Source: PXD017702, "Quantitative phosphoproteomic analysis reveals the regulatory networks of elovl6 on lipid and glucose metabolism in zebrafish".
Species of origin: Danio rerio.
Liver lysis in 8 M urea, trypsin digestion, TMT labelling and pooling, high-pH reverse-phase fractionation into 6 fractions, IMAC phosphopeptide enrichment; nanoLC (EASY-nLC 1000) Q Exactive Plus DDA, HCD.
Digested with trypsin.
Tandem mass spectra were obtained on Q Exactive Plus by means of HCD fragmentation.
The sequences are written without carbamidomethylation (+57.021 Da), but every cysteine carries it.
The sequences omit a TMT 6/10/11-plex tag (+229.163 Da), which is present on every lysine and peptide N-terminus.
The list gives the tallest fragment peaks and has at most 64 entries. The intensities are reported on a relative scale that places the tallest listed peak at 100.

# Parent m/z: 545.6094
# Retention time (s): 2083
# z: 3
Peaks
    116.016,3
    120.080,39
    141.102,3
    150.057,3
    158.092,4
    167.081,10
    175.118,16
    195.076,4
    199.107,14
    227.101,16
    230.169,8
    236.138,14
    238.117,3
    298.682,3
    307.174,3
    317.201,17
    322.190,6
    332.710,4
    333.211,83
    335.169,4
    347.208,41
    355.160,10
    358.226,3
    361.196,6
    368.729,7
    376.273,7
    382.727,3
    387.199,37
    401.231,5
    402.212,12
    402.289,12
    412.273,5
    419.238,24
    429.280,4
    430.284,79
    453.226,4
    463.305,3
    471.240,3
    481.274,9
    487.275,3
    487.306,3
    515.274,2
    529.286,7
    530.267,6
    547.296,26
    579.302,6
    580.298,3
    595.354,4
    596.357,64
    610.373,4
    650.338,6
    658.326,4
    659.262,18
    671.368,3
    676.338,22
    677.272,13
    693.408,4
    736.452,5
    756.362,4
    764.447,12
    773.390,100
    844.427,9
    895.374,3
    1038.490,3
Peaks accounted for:
175.118: y1 +R
322.190: y2 +F
419.238: y3 +P
547.296: y4 +Q
676.338: y5 +E
773.390: y6 +P
387.199: y6(2+)
844.427: y7 +A
471.240: y8(2+) +P
317.201: b1 +S
430.284: b2 +I
158.092: y1-NH3
401.231: y3-H2O
402.212: y3-NH3
529.286: y4-H2O
530.267: y4-NH3
658.326: y5-H2O
756.362: y6-NH3
412.273: b2-H2O
596.357: b4-H3PO4
693.408: b5-H3PO4
764.447: b6-H3PO4
402.289: a2
199.107: PE-CO internal
227.101: PE internal
355.160: PEQ internal
120.080: imm(F)
230.169: tag ion
Peptide: SIPS[+79.9663]PAPEQPFR (prob. 0.99)
Modifications: phosphorylation on S4; Chemical formula: C68[13C]4H113N17[15N]O23P; Error: -0.3 ppm; Share of listed intensity explained: 65%; Cleavages seen: 10 of 11; Taxon: Danio rerio; Order not shown by the fragments: P3-S4